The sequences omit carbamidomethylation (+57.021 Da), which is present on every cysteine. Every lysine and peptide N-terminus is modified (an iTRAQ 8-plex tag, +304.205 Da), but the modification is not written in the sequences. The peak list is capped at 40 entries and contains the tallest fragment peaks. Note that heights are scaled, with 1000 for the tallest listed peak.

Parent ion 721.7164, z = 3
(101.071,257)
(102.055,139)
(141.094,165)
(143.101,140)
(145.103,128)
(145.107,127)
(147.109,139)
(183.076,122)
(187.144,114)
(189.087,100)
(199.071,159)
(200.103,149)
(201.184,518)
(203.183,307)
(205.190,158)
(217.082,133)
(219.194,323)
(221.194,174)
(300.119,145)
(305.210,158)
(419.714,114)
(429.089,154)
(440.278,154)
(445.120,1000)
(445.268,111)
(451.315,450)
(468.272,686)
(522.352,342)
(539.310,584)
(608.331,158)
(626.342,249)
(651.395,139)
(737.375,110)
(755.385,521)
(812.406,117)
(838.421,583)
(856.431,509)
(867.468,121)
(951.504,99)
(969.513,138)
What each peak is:
ion	m/z
y1+	451.315
y2+	522.352
y3+	651.395
y5+	867.468
b1+	468.272
b2+	539.310
b3+	626.342
b4+	755.385
b5+	856.431
b6+	969.513
b3-H2O+	608.331
b4-H2O+	737.375
b5-H2O+	838.421
b6-H2O+	951.504
a1+	440.278
internal SE-CO	189.087
internal SE-H2O	199.071
internal QA	200.103
internal SE	217.082
imm. Q	101.071
imm. E	102.055
tag ion	305.210
Suggested sequence: YASETLQAQSEEAK
Chance of being right: 99%
Molecular formula: C79[13C]14H151N23[15N]2O33
Monoisotopic mass: 2162.1317 Da
Matched intensity: 59%
Cleavages seen: 10 of 13
From protein: Pre-mRNA-splicing factor ISY1 homolog (Isy1, Q6AYB3)
Protein positions: 266-279
Measured neutral mass: 2162.127 Da
Order not fixed by the main ion series: Q7-Q9, S10-E11

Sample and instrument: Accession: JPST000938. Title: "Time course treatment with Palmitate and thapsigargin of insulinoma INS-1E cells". The sample under study is from Rattus rattus. Recorded for this sample: material: INS-1E insulinoma cells; strain: INS-1E. The peptides result from digestion with trypsin. Run on LTQ Orbitrap Velos, fragmented with HCD.